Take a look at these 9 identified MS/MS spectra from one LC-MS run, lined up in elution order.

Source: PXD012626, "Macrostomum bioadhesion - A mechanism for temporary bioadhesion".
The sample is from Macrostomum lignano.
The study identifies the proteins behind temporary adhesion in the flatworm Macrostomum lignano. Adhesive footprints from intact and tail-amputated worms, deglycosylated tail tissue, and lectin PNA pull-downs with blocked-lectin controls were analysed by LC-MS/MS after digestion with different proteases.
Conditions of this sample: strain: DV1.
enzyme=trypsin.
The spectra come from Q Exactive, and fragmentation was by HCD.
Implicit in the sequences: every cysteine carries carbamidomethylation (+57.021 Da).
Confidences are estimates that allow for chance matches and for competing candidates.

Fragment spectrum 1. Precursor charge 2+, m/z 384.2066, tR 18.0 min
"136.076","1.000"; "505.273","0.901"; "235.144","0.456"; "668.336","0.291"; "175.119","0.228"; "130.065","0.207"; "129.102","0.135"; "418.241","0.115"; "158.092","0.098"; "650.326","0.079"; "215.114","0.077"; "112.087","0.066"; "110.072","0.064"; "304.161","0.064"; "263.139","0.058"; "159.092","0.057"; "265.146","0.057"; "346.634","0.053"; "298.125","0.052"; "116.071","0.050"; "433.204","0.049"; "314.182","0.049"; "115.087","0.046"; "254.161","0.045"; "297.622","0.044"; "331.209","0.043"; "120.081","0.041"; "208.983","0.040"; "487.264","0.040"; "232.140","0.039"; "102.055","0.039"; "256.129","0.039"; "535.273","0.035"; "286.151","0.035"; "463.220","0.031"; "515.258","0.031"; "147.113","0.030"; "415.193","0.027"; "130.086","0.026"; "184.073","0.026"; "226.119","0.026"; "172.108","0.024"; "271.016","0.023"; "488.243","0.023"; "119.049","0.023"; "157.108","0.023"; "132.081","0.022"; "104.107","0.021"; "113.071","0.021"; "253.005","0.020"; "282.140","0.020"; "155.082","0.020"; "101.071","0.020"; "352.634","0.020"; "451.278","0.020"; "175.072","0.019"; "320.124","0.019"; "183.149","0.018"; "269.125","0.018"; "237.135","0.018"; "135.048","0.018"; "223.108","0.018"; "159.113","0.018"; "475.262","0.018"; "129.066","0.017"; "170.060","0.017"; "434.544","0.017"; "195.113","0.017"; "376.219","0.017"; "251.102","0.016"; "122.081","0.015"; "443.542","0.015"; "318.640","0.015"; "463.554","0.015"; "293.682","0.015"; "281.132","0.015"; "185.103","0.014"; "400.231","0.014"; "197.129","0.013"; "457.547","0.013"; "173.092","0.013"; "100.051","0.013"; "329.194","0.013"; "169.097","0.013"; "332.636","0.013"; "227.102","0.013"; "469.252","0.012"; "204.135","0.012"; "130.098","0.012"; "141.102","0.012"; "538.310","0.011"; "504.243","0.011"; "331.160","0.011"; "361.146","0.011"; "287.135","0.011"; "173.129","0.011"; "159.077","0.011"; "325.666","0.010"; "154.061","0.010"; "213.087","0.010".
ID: VYSSVGR [99%]
Theoretical neutral mass: 766.3974 Da | Precursor neutral mass: 766.399 Da
Marked peaks: y1 175.119, y2 232.140, y3 331.209, y4 418.241, y5 505.273, y6 668.336, b2 263.139, y1-18 157.108, y1-17 158.092, y2-17 215.114, y3-17 314.182, y4-18 400.231, y5-18 487.264, y5-17 488.243, y6-18 650.326, y6-18^2+ 325.666, a2 235.144, internal SS 175.072, internal YS-28 223.108, internal YS 251.102, internal SSVG 331.160, Imm-R-17 112.087, Imm-Y 136.076

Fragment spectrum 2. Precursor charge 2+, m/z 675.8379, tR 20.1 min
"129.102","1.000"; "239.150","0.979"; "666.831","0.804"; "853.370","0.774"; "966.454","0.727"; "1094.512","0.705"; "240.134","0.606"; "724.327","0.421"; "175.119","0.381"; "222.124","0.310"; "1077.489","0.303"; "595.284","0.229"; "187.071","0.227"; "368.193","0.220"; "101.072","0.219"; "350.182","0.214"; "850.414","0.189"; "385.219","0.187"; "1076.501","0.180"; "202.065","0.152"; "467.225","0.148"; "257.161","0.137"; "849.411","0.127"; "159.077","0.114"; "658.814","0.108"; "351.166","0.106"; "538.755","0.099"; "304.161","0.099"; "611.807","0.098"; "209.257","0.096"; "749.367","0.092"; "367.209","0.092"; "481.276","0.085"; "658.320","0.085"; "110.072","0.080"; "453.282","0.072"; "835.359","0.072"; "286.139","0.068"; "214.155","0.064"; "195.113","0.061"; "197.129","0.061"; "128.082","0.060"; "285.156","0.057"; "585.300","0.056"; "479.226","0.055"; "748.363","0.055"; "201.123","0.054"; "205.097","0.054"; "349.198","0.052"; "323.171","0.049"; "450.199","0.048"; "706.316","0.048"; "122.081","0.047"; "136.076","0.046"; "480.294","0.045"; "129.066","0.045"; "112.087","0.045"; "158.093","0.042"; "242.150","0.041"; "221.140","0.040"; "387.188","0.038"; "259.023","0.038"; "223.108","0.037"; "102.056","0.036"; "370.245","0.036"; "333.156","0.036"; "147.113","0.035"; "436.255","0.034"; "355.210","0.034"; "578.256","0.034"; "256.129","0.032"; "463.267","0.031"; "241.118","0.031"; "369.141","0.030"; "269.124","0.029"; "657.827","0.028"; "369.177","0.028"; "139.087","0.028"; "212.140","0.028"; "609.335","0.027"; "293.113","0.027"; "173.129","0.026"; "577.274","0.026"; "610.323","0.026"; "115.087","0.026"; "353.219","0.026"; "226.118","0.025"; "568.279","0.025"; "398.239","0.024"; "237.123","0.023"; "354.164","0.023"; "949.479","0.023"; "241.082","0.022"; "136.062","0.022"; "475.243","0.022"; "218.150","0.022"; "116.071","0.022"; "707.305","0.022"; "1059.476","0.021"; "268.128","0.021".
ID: QKQIEEQYER [99%]
Theoretical neutral mass: 1349.6575 Da | Precursor neutral mass: 1349.661 Da
Marked peaks: y1 175.119, y2 304.161, y3 467.225, y4 595.284, y5 724.327, y6 853.370, y7 966.454, y8 1094.512, y9^2+ 611.807, b2 257.161, b3 385.219, y1-17 158.093, y3-17 450.199, y4-18 577.274, y4-17 578.256, y5-18 706.316, y5-17 707.305, y6-18 835.359, y8-18 1076.501, y8-17 1077.489, y8-18^2+ 538.755, b2-18 239.150, b2-17 240.134, b3-18 367.209, b3-17 368.193, b4-18 480.294, b4-17 481.276, b5-18 609.335, b5-17 610.323, a1 101.072, prec-18^2+ 666.831, internal QI-28 214.155, internal QI 242.150, internal YE 293.113, internal KQI 370.245, Imm-E 102.056, Imm-R-17 112.087, Imm-Y 136.076

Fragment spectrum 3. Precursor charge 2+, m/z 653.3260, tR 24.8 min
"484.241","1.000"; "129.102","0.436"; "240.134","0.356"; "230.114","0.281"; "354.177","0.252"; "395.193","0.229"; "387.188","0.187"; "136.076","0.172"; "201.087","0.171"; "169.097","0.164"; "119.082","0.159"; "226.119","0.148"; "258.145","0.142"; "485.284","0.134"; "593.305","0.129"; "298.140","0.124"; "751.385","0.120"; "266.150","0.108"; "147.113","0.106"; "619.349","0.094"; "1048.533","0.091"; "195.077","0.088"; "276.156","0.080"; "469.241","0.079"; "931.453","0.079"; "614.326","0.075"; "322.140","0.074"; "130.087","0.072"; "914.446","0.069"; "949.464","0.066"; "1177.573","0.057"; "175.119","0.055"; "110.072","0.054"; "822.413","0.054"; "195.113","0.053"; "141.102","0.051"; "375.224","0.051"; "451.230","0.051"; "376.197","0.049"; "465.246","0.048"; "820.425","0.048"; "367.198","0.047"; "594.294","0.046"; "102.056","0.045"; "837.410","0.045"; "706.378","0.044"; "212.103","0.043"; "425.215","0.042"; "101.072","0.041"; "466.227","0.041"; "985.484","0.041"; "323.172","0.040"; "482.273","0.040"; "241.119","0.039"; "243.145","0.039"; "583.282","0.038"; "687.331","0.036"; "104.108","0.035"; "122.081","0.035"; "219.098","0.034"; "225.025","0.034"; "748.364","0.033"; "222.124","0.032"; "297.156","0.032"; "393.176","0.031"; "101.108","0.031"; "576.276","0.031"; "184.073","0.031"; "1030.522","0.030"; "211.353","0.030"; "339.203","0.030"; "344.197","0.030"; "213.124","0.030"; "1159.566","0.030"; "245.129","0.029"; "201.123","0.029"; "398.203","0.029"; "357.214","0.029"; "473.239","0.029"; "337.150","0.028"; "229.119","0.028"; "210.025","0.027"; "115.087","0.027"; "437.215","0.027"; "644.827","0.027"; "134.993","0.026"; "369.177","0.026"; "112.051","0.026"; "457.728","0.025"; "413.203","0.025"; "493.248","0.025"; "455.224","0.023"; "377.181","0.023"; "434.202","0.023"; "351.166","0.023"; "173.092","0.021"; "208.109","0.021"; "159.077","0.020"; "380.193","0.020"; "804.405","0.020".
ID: TQPAAPQQPPAEA [99%]
Theoretical neutral mass: 1304.6361 Da | Precursor neutral mass: 1304.637 Da
Marked peaks: y2 219.098, y4 387.188, y5 484.241, y8 837.410, b2 230.114, b4 398.203, b5 469.241, b8 822.413, y2-18 201.087, y4-18 369.177, y5-18 466.227, y6-18 594.294, b2-18 212.103, b4-18 380.193, b5-18 451.230, b8-18 804.405, internal PAA 240.134, internal PPA 266.150, internal QPA 297.156, internal PAE 298.140, internal QPP 323.172, internal PQQ 354.177, internal PPAE 395.193, internal APQQ 425.215, internal PAAPQ 465.246, internal PAAPQQ 593.305, Imm-Q 101.072, Imm-E 102.056

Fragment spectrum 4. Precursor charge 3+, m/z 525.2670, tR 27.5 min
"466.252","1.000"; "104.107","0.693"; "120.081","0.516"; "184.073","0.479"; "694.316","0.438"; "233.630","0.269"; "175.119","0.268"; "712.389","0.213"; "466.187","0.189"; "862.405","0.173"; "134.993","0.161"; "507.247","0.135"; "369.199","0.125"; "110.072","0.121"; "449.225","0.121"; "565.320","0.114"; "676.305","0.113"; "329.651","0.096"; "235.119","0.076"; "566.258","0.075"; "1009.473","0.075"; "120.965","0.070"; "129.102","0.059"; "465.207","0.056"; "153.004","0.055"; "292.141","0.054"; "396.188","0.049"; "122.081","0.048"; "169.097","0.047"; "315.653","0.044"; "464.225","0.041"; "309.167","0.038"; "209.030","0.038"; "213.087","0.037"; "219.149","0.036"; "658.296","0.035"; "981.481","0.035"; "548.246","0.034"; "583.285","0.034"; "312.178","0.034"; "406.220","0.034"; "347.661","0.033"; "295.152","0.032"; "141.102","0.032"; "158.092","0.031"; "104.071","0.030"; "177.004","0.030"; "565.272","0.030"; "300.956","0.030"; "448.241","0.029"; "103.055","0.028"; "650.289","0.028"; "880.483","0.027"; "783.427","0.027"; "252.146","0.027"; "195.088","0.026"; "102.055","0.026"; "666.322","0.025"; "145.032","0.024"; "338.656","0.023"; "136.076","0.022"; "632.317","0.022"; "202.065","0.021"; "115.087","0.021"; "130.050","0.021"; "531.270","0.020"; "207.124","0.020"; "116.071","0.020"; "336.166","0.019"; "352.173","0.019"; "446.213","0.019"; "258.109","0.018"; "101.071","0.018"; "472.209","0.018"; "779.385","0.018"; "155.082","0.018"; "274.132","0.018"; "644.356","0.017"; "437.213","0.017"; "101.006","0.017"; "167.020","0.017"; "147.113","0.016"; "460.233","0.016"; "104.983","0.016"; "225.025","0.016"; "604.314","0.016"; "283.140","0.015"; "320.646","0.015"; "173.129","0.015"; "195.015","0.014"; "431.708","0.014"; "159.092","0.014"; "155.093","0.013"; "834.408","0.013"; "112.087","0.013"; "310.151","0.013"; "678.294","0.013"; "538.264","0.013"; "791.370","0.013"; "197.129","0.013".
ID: [Acetyl]-STPHTQPAFVPGHR [99%]
Theoretical neutral mass: 1572.7797 Da | Precursor neutral mass: 1572.779 Da
Marked peaks: y1 175.119, y2 312.178, y3 369.199, y4 466.252, y4^2+ 233.630, y5 565.320, y6 712.389, y7 783.427, y8 880.483, b1 130.050, b4 465.207, b5 566.258, b6 694.316, b6^2+ 347.661, b7 791.370, b7^2+ 396.188, b8 862.405, b8^2+ 431.708, b9 1009.473, y1-17 158.092, y2-17 295.152, y3-17 352.173, y4-18 448.241, y4-17 449.225, b2-18 213.087, b5-18 548.246, b6-18 676.305, b6-18^2+ 338.656, a1 102.055, a4 437.213, a5 538.264, a6 666.322, a8 834.408, a9 981.481, internal PA-28 141.102, internal PG 155.082, internal PA 169.097, internal GH 195.088, internal VP 197.129, internal PH-28 207.124, internal PH 235.119, internal PGH 292.141, internal TPH 336.166, internal PHTQ 464.225, internal PHTQPA 632.317, Imm-Q 101.071, Imm-H 110.072, Imm-R-17 112.087, Imm-F 120.081

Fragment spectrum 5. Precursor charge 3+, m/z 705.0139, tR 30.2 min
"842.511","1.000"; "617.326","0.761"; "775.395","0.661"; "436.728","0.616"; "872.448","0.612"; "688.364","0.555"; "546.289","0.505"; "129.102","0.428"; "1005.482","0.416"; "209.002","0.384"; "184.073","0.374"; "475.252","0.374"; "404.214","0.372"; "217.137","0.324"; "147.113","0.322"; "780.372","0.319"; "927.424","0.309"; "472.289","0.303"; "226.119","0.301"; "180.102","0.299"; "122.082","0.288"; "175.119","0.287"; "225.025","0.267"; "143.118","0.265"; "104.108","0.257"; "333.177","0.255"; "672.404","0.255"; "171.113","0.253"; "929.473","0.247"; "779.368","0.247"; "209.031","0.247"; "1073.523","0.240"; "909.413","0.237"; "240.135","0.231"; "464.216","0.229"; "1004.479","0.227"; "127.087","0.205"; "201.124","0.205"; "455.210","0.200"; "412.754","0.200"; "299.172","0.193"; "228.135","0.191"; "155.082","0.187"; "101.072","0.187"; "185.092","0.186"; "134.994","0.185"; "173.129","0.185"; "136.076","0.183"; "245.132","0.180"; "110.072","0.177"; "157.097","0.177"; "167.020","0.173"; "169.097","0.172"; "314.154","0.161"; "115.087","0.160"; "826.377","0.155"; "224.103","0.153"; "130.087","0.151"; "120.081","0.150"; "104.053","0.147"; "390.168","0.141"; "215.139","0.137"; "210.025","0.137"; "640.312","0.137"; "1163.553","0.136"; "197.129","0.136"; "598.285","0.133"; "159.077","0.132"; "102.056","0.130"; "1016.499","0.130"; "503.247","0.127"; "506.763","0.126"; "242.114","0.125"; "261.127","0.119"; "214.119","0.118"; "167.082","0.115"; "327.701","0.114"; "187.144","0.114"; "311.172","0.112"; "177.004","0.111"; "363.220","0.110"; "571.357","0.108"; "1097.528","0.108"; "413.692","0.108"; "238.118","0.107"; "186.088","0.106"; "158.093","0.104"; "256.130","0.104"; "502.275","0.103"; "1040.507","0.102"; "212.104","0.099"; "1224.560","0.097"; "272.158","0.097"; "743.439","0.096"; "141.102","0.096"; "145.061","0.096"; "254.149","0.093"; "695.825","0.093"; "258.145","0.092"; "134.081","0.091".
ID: IM[Oxidation]ELHGETLGSGPSAAAAAGEK [99%]
Theoretical neutral mass: 2112.0157 Da | Precursor neutral mass: 2112.020 Da
Marked peaks: y1 147.113, y3 333.177, y4 404.214, y5 475.252, y6 546.289, y7 617.326, y8 688.364, y9 775.395, y10 872.448, y10^2+ 436.728, y11 929.473, y12 1016.499, y13 1073.523, b2 261.127, b3 390.168, b5 640.312, b7 826.377, b7^2+ 413.692, b8 927.424, b8^2+ 464.216, b9 1040.507, b10 1097.528, y1-18 129.102, y1-17 130.087, y2-18 258.145, b2-64 197.129, b8-18 909.413, b8-18^2+ 455.210, internal AAA 214.119, internal SGP-18 224.103, internal PSA-18 238.118, internal SGP 242.114, internal TLG-18 254.149, internal PSA 256.130, internal TLG 272.158, Imm-E 102.056, Imm-M 104.053, Imm-H 110.072

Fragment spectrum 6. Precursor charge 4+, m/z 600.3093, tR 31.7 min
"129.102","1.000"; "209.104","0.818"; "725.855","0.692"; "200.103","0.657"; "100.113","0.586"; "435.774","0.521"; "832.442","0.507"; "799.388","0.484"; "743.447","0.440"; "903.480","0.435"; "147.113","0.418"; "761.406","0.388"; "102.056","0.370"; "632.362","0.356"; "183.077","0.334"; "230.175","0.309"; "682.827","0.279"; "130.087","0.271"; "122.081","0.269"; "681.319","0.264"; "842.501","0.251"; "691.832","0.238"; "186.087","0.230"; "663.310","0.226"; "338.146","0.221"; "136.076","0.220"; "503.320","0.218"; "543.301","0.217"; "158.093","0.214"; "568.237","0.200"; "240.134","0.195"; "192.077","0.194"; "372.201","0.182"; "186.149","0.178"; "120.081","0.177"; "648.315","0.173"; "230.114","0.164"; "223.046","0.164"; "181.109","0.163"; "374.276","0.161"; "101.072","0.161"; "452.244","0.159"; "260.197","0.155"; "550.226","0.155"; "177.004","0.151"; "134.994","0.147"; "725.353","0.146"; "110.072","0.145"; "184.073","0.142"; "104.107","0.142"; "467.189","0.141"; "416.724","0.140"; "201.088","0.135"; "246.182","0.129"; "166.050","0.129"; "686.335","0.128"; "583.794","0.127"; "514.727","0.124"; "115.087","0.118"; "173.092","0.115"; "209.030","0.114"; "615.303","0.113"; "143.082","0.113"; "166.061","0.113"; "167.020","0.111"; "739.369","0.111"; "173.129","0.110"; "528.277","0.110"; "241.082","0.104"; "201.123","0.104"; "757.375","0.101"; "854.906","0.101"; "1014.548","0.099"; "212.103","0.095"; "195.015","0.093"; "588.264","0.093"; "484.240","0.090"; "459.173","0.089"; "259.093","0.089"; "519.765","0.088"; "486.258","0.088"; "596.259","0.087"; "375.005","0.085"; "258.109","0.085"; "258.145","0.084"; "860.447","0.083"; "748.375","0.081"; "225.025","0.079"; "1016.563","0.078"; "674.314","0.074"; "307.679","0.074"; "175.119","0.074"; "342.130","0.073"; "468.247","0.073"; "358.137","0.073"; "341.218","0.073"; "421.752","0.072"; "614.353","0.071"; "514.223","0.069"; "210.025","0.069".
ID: AHEETIKQTQESLAAEEEKVK [99%]
Theoretical neutral mass: 2397.2023 Da | Precursor neutral mass: 2397.208 Da
Marked peaks: y1 147.113, y2 246.182, y3 374.276, y4 503.320, y5 632.362, y6 761.406, y7 832.442, y7^2+ 416.724, y8 903.480, y8^2+ 452.244, y9 1016.563, b2 209.104, b3 338.146, b4 467.189, b5 568.237, b6 681.319, b9^2+ 519.765, b10^2+ 583.794, b11^2+ 648.315, b12^2+ 691.832, b13^2+ 748.375, y1-18 129.102, y1-17 130.087, y5-18 614.353, y5-18^2+ 307.679, y6-18^2+ 372.201, y10-18^2+ 543.301, b5-18 550.226, b6-18 663.310, b12-18^2+ 682.827, b13-18^2+ 739.369, a2 181.109, internal AEEE 459.173, internal EEKV 486.258, Imm-Q 101.072, Imm-E 102.056, Imm-H 110.072

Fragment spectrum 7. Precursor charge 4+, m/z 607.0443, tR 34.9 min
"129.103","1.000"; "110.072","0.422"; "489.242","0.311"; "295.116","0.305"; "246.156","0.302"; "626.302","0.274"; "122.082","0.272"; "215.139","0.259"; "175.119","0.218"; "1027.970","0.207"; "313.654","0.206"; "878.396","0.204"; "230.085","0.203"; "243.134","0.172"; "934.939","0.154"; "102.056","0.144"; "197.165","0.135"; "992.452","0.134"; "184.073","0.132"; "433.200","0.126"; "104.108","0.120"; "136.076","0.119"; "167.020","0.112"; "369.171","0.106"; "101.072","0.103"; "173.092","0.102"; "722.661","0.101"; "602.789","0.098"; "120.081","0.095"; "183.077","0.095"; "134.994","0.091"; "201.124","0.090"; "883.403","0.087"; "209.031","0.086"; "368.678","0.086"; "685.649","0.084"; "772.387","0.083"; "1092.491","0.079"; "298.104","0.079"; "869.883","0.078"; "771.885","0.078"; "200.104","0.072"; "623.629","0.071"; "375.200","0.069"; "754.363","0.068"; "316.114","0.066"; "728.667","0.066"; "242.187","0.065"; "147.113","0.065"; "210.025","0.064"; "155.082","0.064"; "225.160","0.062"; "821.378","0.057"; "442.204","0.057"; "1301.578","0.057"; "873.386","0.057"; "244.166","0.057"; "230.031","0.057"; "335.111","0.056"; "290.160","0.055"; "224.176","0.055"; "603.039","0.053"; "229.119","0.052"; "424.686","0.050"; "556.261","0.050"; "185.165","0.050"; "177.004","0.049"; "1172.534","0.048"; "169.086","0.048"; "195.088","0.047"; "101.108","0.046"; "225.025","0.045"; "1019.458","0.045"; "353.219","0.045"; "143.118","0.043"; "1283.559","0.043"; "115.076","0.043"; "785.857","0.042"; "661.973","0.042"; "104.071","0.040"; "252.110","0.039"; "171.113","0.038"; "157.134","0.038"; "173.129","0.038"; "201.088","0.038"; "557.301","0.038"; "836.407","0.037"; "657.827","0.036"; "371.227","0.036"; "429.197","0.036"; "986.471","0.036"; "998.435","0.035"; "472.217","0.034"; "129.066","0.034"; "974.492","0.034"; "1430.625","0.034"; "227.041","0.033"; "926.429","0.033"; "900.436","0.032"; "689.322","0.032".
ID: KLEADINAMRGDLDEQHNEAR [99%]
Theoretical neutral mass: 2424.1452 Da | Precursor neutral mass: 2424.148 Da
Marked peaks: y1 175.119, y2 246.156, y3 375.200, y4 489.242, y5 626.302, y5^2+ 313.654, y6 754.363, y7 883.403, y7^2+ 442.204, y8 998.435, y9^2+ 556.261, y11 1283.559, y13^2+ 785.857, y14^2+ 821.378, y15^2+ 878.396, y16^2+ 934.939, y16^3+ 623.629, y17^2+ 992.452, y17^3+ 661.973, y18^2+ 1027.970, y18^3+ 685.649, y19^2+ 1092.491, y19^3+ 728.667, b2 242.187, b3 371.227, b12^2+ 657.827, b14^2+ 771.885, b15^2+ 836.407, b16^2+ 900.436, y4-17 472.217, y6-18^2+ 368.678, y6-17^2+ 369.171, y7-18^2+ 433.200, y15-17^2+ 869.883, y16-17^2+ 926.429, y18-17^2+ 1019.458, b2-18 224.176, b2-17 225.160, b3-18 353.219, a1 101.108, prec-17^4+ 602.789, internal EA-28 173.092, internal EA-18 183.077, internal EA 201.088, internal DI-28 201.124, internal LE-28 215.139, internal DI 229.119, internal LE 243.134, internal HN 252.110, internal EAD-18 298.104, internal EAD 316.114, internal LEAD 429.197, Imm-Q 101.072, Imm-E 102.056, Imm-H 110.072, prec-17^4+ isotope 603.039, b14^2+ isotope 772.387

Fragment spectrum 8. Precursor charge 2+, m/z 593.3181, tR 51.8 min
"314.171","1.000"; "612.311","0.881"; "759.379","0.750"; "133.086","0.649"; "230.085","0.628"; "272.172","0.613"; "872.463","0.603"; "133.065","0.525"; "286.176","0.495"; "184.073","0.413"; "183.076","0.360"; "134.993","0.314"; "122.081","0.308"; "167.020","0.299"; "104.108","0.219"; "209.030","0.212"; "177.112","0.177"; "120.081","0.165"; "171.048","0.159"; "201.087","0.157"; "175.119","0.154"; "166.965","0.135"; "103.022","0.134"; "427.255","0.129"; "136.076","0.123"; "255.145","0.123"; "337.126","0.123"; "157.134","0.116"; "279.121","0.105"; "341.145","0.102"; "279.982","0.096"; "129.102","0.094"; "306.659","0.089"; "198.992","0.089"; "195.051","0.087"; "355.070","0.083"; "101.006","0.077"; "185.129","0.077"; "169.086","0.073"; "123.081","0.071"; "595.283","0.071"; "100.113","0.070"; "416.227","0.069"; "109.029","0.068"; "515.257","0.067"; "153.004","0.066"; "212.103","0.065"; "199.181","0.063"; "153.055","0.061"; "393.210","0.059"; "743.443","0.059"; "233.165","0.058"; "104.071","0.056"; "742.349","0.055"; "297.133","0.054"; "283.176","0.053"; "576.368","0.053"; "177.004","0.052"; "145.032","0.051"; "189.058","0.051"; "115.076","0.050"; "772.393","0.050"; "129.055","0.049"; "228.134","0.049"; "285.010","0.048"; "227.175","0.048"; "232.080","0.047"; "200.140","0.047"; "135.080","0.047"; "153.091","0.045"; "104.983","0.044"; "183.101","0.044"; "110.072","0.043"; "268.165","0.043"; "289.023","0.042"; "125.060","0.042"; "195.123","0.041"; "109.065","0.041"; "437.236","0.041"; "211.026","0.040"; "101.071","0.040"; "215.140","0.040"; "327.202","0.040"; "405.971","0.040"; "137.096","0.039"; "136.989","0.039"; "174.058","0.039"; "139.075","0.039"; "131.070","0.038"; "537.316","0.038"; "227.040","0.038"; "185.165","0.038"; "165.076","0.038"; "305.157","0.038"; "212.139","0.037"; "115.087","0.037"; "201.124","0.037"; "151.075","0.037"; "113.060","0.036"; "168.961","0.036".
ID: [Acetyl]-SAILFPNEPR [99%]
Theoretical neutral mass: 1184.6190 Da | Precursor neutral mass: 1184.622 Da
Marked peaks: y1 175.119, y2 272.172, y4 515.257, y5 612.311, y5^2+ 306.659, y6 759.379, y7 872.463, b2 201.087, b3 314.171, b4 427.255, y2-17 255.145, y5-17 595.283, y6-17 742.349, b2-18 183.076, a3 286.176, internal AI-28 157.134, internal AI 185.129, internal IL-28 199.181, internal PN 212.103, internal IL 227.175, internal PNE 341.145, Imm-F 120.081

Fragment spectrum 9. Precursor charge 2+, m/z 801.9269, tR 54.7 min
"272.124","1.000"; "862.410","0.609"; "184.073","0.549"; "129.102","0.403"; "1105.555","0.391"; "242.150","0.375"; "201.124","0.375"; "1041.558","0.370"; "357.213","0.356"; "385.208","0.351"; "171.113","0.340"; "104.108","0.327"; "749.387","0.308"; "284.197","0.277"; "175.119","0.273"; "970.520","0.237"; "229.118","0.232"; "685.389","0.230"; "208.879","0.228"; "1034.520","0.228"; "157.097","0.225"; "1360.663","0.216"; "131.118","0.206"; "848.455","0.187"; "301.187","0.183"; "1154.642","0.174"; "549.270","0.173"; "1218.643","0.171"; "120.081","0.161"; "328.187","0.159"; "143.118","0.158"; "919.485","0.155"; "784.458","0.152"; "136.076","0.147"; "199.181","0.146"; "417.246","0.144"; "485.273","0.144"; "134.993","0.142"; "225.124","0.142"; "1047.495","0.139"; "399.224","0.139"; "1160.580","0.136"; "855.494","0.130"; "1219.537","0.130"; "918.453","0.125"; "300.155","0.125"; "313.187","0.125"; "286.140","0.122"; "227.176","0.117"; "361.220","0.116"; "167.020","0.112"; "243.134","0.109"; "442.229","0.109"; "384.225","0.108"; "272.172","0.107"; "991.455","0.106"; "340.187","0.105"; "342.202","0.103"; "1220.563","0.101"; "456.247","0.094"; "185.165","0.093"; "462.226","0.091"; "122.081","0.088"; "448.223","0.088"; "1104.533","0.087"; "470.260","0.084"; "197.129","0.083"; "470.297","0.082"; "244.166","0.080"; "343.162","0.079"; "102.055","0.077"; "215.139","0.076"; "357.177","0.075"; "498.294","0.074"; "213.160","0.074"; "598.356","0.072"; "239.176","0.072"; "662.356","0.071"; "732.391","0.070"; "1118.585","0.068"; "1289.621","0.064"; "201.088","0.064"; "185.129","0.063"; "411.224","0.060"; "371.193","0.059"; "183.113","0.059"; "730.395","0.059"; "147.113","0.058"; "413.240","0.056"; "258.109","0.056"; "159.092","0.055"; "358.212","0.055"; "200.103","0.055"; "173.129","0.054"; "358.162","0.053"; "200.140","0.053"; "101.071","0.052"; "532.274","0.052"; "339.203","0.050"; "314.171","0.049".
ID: GVDILADAVSITM[Oxidation]GPK [99%]
Theoretical neutral mass: 1601.8335 Da | Precursor neutral mass: 1601.839 Da
Marked peaks: y1 147.113, y2 244.166, y3 301.187, y4 448.223, y5 549.270, y6 662.356, y7 749.387, y8 848.455, y9 919.485, y10 1034.520, y11 1105.555, y12 1218.643, b2 157.097, b3 272.124, b4 385.208, b5 498.294, y4-64 384.225, y5-64 485.273, y6-64 598.356, y7-64 685.389, y8-64 784.458, y9-64 855.494, y10-64 970.520, y11-64 1041.558, y12-64 1154.642, a2 129.102, a4 357.213, a5 470.297, internal ADA 258.109, internal DAV 286.140, internal LAD 300.155, internal VDI 328.187, internal DIL 342.202, internal ADAV 357.177, internal LADA 371.193, internal DILA 413.240